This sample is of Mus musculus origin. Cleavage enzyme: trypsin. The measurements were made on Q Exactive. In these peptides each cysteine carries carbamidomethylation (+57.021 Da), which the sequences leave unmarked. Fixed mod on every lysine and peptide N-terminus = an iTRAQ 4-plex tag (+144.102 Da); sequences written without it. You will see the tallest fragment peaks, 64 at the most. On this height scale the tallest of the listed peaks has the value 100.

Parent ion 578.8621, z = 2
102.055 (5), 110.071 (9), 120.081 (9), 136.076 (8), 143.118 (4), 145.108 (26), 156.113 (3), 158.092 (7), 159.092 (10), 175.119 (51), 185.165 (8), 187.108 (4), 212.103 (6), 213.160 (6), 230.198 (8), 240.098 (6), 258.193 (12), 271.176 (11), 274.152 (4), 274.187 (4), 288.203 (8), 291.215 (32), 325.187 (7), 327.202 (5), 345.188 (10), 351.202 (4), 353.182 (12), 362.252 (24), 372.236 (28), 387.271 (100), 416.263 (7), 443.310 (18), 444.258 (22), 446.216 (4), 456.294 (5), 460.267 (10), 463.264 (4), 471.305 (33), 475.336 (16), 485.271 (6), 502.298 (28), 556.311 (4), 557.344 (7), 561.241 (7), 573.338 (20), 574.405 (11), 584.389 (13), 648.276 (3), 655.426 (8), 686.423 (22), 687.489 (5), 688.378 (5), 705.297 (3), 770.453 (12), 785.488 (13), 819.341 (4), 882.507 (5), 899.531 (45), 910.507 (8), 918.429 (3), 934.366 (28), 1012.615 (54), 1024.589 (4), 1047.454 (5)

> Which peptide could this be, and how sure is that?
1. LNVLAN[Deamidated]VIR (99%)

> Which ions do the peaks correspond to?
y1	175.119
y2	288.203
y3	387.271
y4	502.298
y5	573.338
y6	686.423
y7	785.488
y8	899.531
b1	258.193
b2	372.236
b3	471.305
b4	584.389
b5	655.426
b6	770.453
y1-NH3	158.092
y2-NH3	271.176
y4-NH3	485.271
y5-NH3	556.311
y8-NH3	882.507
a1	230.198
a3	443.310
int VL-CO	185.165
int VL	213.160
int NVL	327.202
tag ion	145.108

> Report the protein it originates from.
2-oxoglutarate dehydrogenase complex component E1 (Ogdh, Q60597), residues 315 to 323; it is shared, with other genes numbering 1.

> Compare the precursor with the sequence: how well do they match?
The computed m/z is 578.8621; the error is therefore -0.1 ppm.

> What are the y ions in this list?
y1, y2, y3, y4, y5, y6, y7 and y8.